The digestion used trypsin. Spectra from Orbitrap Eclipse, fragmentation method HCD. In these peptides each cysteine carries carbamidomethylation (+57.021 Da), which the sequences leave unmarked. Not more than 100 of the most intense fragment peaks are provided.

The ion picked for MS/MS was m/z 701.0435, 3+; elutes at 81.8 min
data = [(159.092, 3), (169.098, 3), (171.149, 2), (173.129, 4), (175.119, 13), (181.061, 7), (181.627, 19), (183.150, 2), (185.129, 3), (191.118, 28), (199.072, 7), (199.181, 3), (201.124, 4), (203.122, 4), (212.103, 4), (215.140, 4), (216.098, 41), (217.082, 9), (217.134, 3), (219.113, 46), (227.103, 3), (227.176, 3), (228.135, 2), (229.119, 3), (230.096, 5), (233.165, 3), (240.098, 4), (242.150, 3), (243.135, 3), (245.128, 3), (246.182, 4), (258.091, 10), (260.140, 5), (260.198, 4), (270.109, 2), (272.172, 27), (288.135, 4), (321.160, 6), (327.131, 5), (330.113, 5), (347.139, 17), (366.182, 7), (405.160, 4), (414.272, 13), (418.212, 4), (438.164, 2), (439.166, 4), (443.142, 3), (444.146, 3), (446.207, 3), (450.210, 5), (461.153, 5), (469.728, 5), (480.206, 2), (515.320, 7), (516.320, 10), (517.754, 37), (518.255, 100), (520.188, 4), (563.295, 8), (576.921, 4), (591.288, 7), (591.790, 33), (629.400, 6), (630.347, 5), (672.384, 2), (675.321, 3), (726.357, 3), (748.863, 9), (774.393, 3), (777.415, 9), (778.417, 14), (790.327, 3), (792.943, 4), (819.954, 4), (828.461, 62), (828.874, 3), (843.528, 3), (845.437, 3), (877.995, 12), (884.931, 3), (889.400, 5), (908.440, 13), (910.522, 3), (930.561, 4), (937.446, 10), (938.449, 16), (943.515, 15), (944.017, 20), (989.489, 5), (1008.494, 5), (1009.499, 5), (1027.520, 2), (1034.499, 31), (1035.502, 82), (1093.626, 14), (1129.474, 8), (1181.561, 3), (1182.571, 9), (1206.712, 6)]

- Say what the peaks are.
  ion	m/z
y(2)	260.20
y(6)	629.40
y(8)	843.53
y(9)	930.56
y(10)	1093.63
y(11)	1206.71
y(12) 2+	672.38
y(15) 2+	828.46
y(16) 2+	878.00
y(17) 2+	943.52
b(2)	216.10
b(3)	347.14
b(4)	446.21
b(9)	1008.49
y(15)-NH3 2+	819.95
b(2)-NH3	199.07
b(3)-NH3	330.11
a(4)	418.21
int PNTH	450.21
int PNTHI	563.30
int PNTHIY	726.36
y(17) 2+ isotope	944.02
b(9) isotope	1009.50

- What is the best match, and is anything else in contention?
  SQMVPNTHIYSTLINAALK, probability 0.99
Likely interfering peptide: AFFPCFDTPAVK (2+, m/z 700.34): b(2) 219.11, y(2) 246.18, b(3) 366.18, y(4) 414.27, y(5) 515.32, y(6) 630.35, y(7) 777.42, y(8) 937.45, y(9) 1034.50, y(10) 1181.56